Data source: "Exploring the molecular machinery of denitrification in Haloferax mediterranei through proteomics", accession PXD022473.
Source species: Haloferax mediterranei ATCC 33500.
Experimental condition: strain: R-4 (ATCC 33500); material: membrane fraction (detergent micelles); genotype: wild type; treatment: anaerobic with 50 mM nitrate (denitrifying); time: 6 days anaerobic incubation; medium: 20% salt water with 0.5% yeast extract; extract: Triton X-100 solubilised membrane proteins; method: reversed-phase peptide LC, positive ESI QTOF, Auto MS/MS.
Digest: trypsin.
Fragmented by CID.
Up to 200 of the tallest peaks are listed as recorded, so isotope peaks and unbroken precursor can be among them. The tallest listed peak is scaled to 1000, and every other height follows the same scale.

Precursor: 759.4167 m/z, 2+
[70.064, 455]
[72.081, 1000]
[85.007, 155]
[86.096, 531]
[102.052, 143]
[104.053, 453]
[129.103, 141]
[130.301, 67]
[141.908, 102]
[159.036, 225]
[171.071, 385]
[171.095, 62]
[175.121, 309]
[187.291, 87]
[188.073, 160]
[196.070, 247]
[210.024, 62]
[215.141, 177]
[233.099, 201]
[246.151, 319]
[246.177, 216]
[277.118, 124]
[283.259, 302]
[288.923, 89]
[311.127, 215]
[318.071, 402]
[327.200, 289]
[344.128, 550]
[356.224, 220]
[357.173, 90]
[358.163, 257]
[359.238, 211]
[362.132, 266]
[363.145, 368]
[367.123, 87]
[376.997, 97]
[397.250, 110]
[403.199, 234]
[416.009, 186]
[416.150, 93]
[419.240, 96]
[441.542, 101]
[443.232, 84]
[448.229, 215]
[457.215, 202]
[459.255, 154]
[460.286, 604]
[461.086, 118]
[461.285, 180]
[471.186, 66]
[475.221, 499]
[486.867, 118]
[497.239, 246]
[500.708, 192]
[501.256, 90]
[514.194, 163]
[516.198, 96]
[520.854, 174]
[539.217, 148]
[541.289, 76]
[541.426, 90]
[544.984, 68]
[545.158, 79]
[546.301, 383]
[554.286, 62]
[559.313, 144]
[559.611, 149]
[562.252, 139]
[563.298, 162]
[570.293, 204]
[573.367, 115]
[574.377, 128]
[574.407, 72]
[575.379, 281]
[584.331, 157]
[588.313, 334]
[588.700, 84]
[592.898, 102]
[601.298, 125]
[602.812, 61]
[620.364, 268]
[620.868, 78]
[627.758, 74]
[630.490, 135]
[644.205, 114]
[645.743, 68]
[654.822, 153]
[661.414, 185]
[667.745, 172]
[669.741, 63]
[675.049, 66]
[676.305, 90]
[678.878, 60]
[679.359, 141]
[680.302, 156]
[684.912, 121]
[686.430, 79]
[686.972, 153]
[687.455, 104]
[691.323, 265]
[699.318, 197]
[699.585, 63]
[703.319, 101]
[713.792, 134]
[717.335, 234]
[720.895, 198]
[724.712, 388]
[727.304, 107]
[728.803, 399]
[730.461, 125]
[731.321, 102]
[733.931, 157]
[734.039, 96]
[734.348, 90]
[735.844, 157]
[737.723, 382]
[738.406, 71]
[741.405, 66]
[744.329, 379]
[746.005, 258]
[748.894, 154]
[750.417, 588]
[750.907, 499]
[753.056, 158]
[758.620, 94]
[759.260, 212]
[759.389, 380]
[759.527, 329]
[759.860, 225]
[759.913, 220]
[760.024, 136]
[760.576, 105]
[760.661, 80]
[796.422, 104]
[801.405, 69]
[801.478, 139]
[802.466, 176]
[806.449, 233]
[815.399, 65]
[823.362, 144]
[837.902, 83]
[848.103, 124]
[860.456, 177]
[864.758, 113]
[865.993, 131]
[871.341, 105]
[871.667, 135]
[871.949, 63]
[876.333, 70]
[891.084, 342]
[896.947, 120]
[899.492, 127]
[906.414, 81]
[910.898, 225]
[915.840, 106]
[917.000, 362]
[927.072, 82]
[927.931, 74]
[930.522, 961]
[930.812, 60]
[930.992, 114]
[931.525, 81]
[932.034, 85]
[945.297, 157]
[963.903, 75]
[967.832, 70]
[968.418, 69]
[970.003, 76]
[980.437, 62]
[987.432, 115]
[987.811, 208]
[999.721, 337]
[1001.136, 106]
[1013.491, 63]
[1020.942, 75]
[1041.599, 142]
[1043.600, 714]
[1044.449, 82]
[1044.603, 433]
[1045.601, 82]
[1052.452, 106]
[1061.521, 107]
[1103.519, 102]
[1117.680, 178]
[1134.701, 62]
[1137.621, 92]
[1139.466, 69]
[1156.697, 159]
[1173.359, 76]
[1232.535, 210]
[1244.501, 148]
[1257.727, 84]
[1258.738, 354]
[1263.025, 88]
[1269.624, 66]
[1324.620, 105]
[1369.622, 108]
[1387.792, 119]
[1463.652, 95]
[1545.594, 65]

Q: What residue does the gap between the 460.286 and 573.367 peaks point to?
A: The gap amounts to 113.081; the matching residue is leucine or isoleucine (L/I) at residue mass 113.084.

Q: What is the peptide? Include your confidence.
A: METIIEDLLTLAR
Conf.: firm, 99%
Lower-ranked matches: none

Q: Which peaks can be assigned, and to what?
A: 86.10 L/I immonium | 104.05 M immonium | 175.12 y1+ | 233.10 a2+ | 246.15 y2+ | 344.13 b3-H2O+ | 359.24 y3+ | 362.13 b3+ | 457.22 b4-H2O+ | 460.29 y4+ | 461.29 y4+ 13C | 475.22 b4+ | 570.29 b5-H2O+ | 573.37 y5+ | 588.31 b5+ | 620.36 y11-H2O++ | 620.87 y11-H2O++ 13C | 717.34 b6+ | 750.42 parent-H2O++ | 750.91 parent-NH3++ | 801.48 y7+ | 930.52 y8+ | 931.53 y8+ 13C | 1043.60 y9+ | 1044.60 y9+ 13C | 1045.60 y9+ 13C2 | 1156.70 y10+ | 1257.73 y11+

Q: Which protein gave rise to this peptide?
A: histidine kinase (HFX_2348, I3R725), residues 403 to 415.